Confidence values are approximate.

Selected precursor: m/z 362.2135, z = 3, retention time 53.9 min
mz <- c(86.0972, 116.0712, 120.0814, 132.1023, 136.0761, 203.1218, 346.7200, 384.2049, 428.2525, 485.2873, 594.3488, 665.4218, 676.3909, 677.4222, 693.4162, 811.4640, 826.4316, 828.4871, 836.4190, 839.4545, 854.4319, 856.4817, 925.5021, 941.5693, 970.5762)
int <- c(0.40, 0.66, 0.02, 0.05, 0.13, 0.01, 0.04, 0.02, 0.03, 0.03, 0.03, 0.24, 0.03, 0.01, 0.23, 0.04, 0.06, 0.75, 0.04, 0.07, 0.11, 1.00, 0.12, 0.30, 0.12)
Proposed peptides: {"RPRPSVYIP": 0.99}
Elemental formula: C50H81N15O12; Monoisotopic mass: 1083.6189 Da; Precursor mass error: -0.2 ppm; Explained intensity: 79%; Backbone bonds with an ion: 4 of 8; Precursor neutral mass: 1083.619 Da; Order taken from the database: R1-S5
Marked peaks: b7 at 856.4817, a7 at 828.4871, y1 at 116.0712, immonium L/I at 86.0972, a6 at 665.4218, b6 at 693.4162, immonium Y at 136.0761, b7-17 at 839.4545, b8(2+) at 485.2873, b6-17 at 676.3909, b5 at 594.3488

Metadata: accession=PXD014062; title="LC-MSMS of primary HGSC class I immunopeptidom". Sample source (organism): Homo sapiens. Sample conditions: material: ovarian tumor tissue; clinical group: high-grade serous ovarian carcinoma; extract: MHC class I immunoprecipitated peptides (W6/32). These peptides were analyzed without prior protease digestion. What were the spectra measured on? Q Exactive HF.